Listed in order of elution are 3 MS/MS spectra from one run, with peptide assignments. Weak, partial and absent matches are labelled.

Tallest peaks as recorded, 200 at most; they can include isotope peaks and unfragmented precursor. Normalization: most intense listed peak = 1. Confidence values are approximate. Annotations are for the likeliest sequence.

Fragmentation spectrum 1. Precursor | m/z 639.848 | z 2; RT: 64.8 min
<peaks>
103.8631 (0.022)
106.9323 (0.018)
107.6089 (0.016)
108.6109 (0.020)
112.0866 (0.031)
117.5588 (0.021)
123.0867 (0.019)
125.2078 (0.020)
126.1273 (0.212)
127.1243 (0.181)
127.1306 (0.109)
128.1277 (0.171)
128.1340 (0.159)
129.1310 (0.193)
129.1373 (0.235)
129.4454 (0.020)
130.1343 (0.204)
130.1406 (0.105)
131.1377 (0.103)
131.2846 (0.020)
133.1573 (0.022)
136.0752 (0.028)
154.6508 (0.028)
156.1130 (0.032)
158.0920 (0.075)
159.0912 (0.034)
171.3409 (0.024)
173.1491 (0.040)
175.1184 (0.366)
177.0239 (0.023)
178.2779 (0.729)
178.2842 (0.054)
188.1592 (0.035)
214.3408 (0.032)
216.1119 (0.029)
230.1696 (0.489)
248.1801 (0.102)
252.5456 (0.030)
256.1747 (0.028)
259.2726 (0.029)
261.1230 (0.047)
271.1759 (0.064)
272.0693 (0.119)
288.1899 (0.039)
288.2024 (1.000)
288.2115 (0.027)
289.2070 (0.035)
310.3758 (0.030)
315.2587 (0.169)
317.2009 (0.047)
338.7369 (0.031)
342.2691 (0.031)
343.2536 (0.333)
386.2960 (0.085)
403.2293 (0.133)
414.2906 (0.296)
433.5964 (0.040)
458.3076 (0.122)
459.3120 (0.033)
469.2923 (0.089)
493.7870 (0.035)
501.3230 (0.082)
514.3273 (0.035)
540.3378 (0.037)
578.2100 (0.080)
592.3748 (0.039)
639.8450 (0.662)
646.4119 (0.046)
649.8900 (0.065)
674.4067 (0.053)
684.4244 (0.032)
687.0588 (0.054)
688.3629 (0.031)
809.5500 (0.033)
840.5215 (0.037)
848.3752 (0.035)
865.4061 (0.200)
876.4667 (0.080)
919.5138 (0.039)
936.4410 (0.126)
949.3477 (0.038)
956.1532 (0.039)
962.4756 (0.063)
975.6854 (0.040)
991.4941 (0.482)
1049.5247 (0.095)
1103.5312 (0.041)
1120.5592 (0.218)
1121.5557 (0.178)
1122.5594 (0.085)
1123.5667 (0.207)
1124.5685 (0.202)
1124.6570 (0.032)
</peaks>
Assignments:
imm(R-NH3)	112.0866
reporter	126.1273
reporter	127.1243
reporter	127.1306
reporter	128.1277
reporter	128.1340
reporter	129.1310
reporter	129.1373
reporter	130.1343
reporter	130.1406
reporter	131.1377
imm(Y)	136.0752
y1-NH3	158.0920
y1	175.1184
tag ion	230.1696
int(PY)	261.1230
y2-NH3	271.1759
y2	288.2024
y2 isotope	289.2070
a1	315.2587
b1	343.2536
a2	386.2960
y3	403.2293
b2	414.2906
int(PYSDD)	578.2100
precursor 2+	639.8450
a4	646.4119
b4	674.4067
y7-NH3	848.3752
y7	865.4061
b6	876.4667
y8	936.4410
b7	991.4941
Candidates, best first: {"[TMT6plex]-LAPYSDDLR": "very high, 99%"}

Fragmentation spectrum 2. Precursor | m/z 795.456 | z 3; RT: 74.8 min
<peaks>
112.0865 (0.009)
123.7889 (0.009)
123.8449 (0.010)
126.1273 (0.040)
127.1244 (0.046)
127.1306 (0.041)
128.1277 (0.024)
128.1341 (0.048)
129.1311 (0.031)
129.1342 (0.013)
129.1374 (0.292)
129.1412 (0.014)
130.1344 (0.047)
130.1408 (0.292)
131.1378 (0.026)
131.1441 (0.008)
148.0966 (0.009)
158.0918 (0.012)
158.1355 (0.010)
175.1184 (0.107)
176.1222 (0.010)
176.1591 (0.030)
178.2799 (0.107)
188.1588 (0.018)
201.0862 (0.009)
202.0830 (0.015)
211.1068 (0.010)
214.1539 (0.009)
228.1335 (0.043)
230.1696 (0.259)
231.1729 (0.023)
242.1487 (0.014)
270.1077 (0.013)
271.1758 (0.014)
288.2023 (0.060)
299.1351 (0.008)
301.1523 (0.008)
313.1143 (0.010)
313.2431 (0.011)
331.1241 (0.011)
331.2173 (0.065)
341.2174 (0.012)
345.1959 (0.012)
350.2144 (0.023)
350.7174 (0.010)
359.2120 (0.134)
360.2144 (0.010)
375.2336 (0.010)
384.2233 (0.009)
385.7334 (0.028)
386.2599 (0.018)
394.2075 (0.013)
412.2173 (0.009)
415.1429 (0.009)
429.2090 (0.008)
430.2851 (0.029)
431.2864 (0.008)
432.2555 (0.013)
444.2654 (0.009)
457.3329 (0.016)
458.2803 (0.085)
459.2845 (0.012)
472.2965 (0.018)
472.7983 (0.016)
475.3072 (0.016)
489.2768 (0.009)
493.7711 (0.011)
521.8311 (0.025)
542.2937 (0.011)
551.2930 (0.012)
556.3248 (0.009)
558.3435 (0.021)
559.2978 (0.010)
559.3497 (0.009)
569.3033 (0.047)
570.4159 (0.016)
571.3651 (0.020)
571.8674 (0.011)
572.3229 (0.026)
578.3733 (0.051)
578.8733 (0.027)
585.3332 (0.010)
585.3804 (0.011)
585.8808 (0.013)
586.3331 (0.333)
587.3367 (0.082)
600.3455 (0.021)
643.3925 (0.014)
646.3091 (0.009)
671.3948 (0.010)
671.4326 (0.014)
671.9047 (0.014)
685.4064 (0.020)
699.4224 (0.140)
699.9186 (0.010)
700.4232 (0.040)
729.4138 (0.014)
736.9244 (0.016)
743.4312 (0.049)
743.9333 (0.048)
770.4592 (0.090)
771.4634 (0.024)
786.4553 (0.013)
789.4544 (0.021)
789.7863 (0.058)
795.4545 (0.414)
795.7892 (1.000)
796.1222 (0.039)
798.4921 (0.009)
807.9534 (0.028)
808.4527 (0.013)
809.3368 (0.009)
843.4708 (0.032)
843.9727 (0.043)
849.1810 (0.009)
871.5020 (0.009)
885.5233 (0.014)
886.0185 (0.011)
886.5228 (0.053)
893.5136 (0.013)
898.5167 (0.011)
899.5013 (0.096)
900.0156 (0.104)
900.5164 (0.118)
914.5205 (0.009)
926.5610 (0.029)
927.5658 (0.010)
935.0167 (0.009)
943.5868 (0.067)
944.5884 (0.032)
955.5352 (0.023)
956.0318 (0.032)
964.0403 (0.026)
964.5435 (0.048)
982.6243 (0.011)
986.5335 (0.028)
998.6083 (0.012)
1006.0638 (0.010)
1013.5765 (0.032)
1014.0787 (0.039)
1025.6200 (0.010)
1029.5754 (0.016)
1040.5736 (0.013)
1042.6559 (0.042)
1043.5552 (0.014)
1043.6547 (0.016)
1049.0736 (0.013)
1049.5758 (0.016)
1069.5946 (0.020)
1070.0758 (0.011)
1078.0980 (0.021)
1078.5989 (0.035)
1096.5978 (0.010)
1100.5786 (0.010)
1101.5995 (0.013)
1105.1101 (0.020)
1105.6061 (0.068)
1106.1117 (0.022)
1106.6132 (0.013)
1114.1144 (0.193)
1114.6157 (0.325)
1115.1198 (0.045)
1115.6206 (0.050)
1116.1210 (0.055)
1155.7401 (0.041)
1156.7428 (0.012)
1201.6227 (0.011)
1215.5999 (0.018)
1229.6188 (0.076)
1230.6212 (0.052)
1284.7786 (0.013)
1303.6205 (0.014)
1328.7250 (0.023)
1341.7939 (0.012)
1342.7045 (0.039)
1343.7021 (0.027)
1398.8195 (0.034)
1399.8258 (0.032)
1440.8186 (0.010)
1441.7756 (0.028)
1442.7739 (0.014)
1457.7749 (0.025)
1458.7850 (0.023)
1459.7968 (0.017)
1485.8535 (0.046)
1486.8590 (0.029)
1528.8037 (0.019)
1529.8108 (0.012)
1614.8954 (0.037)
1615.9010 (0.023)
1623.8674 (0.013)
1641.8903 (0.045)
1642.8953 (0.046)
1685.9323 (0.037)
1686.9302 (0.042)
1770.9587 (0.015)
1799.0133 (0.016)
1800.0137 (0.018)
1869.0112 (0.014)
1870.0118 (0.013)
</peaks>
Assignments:
imm(R-NH3)	112.0865
reporter	126.1273
reporter	127.1244
reporter	127.1306
reporter	128.1277
reporter	128.1341
reporter	129.1311
reporter	129.1342
reporter	129.1374
reporter	129.1412
reporter	130.1344
reporter	130.1408
reporter	131.1378
reporter	131.1441
y1-NH3	158.0918
y1	175.1184
y1 isotope	176.1222
int(AE)	201.0862
int(SGG)	202.0830
int(QL-CO)	214.1539
int(VQ)	228.1335
tag ion	230.1696
tag ion isotope	231.1729
int(QL)	242.1487
y2-NH3	271.1758
y2	288.2023
int(PGGS)	299.1351
int(ESGG)	331.1241
a1	331.2173
int(VQL)	341.2174
b1	359.2120
b1 isotope	360.2144
y3	375.2336
int(PGGSL)	412.2173
a2	430.2851
a2 isotope	431.2864
y4	432.2555
int(VK[TMT6plex])	457.3329
b2	458.2803
b2 isotope	459.2845
y7 2+	472.2965
y7 2+ isotope	472.7983
y5	489.2768
y8 2+	521.8311
a3	558.3435
a3 isotope	559.3497
int(LVK[TMT6plex])	570.4159
y9 2+	578.3733
y9 2+ isotope	578.8733
b3	586.3331
b3 isotope	587.3367
y16 3+	600.3455
b4	699.4224
b4 isotope	700.4232
y13 2+	743.4312
y13 2+ isotope	743.9333
b5	770.4592
b5 isotope	771.4634
precursor-H2O 3+	789.4544
precursor-NH3 3+	789.7863
precursor 3+	795.4545
precursor 3+ isotope	795.7892
precursor 3+ 2nd isotope	796.1222
y14 2+	807.9534
y14 2+ isotope	808.4527
y15 2+	843.4708
y15 2+ isotope	843.9727
a6	871.5020
b6	899.5013
b13 2+	900.0156
b13 2+ isotope	900.5164
y7-NH3	926.5610
y7-NH3 isotope	927.5658
y7	943.5868
y7 isotope	944.5884
y17-NH3 2+	955.5352
y17-NH3 2+ isotope	956.0318
y17 2+	964.0403
y17 2+ isotope	964.5435
b7	986.5335
y18 2+	1013.5765
y18 2+ isotope	1014.0787
y8-NH3	1025.6200
b17-NH3 2+	1040.5736
y8	1042.6559
b8	1043.5552
y8 isotope	1043.6547
b17 2+	1049.0736
b17 2+ isotope	1049.5758
b9	1100.5786
y9	1155.7401
y9 isotope	1156.7428
a10	1201.6227
b10	1229.6188
b10 isotope	1230.6212
y10	1284.7786
y11	1341.7939
b11	1342.7045
b11 isotope	1343.7021
y12	1398.8195
y12 isotope	1399.8258
b12	1441.7756
b12 isotope	1442.7739
y13	1485.8535
y13 isotope	1486.8590
y14	1614.8954
y14 isotope	1615.9010
y15	1685.9323
y15 isotope	1686.9302
b13	1799.0133
b13 isotope	1800.0137
Candidates, best first: {"[TMT6plex]-EVQLAESGGELVK[TMT6plex]PGGSLR": "moderate, 75%", "anything else": "very low, 25%"}

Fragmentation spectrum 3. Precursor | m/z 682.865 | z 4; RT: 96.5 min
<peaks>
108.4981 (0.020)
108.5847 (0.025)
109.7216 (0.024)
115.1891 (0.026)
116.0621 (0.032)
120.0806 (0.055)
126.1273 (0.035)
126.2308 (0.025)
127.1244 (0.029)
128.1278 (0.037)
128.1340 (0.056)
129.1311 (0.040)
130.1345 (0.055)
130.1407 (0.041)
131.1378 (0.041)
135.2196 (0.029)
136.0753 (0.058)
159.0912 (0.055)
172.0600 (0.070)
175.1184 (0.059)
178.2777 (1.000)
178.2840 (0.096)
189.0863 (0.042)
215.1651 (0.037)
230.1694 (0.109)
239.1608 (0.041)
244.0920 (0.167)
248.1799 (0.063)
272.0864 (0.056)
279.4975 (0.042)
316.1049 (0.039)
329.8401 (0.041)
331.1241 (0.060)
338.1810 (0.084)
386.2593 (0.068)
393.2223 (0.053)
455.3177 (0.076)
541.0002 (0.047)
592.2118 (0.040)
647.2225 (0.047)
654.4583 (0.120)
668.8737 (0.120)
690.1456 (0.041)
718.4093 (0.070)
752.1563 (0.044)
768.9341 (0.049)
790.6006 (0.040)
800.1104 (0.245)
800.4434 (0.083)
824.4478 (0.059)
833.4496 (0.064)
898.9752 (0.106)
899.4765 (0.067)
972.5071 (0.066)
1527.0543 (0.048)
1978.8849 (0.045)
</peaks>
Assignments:
imm(F)	120.0806
reporter	126.1273
reporter	127.1244
reporter	128.1278
reporter	128.1340
reporter	129.1311
reporter	130.1345
reporter	130.1407
reporter	131.1378
imm(Y)	136.0753
y1	175.1184
tag ion	230.1694
y2	338.1810
y9 2+	668.8737
y10 2+	718.4093
y11 2+	768.9341
y12-H2O 2+	824.4478
y12 2+	833.4496
y13 2+	898.9752
y13 2+ isotope	899.4765
y14 2+	972.5071
Candidates, best first: {"[TMT6plex]-NNPK[Succinyl]FMETVAEK[TMT6plex]ALQEYR isolated at M+2": "low, 40%", "anything else": "low, 60%"}

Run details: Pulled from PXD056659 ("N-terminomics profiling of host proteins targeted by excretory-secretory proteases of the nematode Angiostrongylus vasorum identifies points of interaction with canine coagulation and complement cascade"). Organisms in this study: Canis lupus familiaris and Angiostrongylus vasorum. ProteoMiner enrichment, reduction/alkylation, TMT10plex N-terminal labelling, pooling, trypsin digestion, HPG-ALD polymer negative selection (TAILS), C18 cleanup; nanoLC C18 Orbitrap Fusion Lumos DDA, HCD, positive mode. Sample conditions: material: serum; health: healthy; tmt channels: Angiostrongylus vasorum ESP-treated and PBS control, 5 dogs each; extract: post-polymer N-terminal peptides (TAILS). Proteins were cut into peptides with trypsin. Mass spectrometer Orbitrap Fusion Lumos, fragmentation HCD.